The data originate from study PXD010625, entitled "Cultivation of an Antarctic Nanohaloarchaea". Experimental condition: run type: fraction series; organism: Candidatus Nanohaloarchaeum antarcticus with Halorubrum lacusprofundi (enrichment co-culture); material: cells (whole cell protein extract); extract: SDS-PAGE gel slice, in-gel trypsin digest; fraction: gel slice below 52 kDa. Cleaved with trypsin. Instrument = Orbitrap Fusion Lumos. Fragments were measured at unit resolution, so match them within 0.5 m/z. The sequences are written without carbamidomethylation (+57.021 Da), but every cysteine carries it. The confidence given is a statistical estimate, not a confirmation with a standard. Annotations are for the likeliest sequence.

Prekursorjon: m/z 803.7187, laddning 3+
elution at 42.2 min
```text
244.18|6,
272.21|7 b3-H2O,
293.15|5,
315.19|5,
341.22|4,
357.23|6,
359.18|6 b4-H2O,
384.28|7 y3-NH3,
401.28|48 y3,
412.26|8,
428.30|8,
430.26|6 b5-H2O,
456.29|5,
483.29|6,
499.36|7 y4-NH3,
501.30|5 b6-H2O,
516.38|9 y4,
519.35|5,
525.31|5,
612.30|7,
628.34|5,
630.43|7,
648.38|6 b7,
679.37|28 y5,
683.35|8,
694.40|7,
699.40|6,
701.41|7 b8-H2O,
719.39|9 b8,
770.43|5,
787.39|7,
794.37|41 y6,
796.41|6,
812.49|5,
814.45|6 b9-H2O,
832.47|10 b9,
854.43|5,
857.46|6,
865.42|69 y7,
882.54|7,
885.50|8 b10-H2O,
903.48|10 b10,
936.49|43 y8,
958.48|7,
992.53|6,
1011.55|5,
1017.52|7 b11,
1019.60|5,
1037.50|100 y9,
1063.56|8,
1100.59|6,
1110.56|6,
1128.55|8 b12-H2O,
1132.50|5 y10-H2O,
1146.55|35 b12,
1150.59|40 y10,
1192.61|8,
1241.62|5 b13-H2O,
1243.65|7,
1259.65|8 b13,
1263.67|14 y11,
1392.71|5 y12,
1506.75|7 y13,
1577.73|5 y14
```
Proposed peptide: STTSAAEALANELITAADYDPER
Probability: 99%
PTMs: none
Chemical formula: C101H161N27O41
Error: -0.0 ppm
Share of listed intensity explained: 74%
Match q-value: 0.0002
Observed mass: 2408.134 Da
Order not fixed by the main ion series: S1-E7, P21-R23